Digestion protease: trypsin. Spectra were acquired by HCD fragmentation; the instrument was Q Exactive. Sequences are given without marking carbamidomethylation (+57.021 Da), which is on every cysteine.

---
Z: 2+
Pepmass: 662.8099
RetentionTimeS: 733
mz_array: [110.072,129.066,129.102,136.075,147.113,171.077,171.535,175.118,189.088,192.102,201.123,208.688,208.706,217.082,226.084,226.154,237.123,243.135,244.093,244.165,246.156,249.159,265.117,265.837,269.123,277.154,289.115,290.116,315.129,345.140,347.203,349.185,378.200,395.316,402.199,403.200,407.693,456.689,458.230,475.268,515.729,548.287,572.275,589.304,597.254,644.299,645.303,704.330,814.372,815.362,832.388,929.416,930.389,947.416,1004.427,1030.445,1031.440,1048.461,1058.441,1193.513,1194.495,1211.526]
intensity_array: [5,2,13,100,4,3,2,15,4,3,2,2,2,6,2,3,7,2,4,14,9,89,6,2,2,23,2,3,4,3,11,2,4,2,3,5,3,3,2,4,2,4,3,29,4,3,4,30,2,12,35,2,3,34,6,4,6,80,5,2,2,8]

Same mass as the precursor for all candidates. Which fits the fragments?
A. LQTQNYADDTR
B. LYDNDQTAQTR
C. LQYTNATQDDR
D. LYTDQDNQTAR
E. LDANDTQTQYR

(D)

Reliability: 0.99
Assignments: 136.075 Y immonium, 175.118 y1, 189.088 internal TD-CO, 217.082 internal TD, 237.123 internal YT-CO, 244.093 internal DQ, 246.156 y2, 249.159 a2, 265.117 internal YT, 277.154 b2, 345.140 internal TDQ, 347.203 y3, 378.200 b3, 407.693 y7-H2O(2+), 458.230 y4-NH3, 515.729 y9-H2O(2+), 572.275 y5-NH3, 589.304 y5, 704.330 y6, 814.372 y7-H2O, 815.362 y7-NH3, 832.388 y7, 930.389 y8-NH3, 947.416 y8, 1030.445 y9-H2O, 1031.440 y9-NH3, 1048.461 y9, 1193.513 y10-H2O, 1194.495 y10-NH3, 1211.526 y10